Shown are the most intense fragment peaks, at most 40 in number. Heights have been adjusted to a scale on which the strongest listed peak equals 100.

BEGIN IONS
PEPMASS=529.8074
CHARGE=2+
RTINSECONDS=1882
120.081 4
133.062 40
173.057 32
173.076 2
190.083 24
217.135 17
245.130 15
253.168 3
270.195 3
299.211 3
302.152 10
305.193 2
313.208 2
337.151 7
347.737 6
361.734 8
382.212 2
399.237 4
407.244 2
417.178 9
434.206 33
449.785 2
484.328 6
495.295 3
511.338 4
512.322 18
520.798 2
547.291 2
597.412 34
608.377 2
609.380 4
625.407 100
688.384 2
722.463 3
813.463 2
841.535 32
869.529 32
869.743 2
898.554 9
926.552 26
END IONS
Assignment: LRELLPFGN (99%)
Mods: none; Elemental formula: C49H79N13O13; Theoretical neutral mass: 1057.5920 Da; Error: +7.8 ppm; Cleavages seen: 7 of 8; From protein: UTP--glucose-1-phosphate uridylyltransferase (galU, A0A4P6HL27); Protein positions: 282-290; Stretches of unproven order: L1-R2
Peak identities:
* 120.081 = imm F
* 133.062 = y1
* 173.057 = y2-NH3
* 190.083 = y2
* 217.135 = int. PF-CO
* 245.130 = int. PF
* 253.168 = b2-NH3
* 270.195 = b2
* 302.152 = int. PFG
* 313.208 = b5++
* 337.151 = y3
* 361.734 = b6++
* 382.212 = b3-NH3
* 399.237 = b3
* 417.178 = y4-NH3
* 434.206 = y4
* 484.328 = a4
* 495.295 = b4-NH3
* 512.322 = b4
* 520.798 = precursor-H2O++
* 547.291 = y5
* 597.412 = a5
* 608.377 = b5-NH3
* 625.407 = b5
* 722.463 = b6
* 841.535 = a7
* 869.529 = b7
* 898.554 = a8
* 926.552 = b8

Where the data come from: Recorded for this sample: material: cells; genotype: wild type; treatment: electron donor: ethanol; dose: 20 mM; medium: sulfate basal medium with cobalt and vitamin B12; time: mid-exponential phase. The protease here was trypsin. How were the spectra acquired? On Orbitrap Exploris 480, using HCD.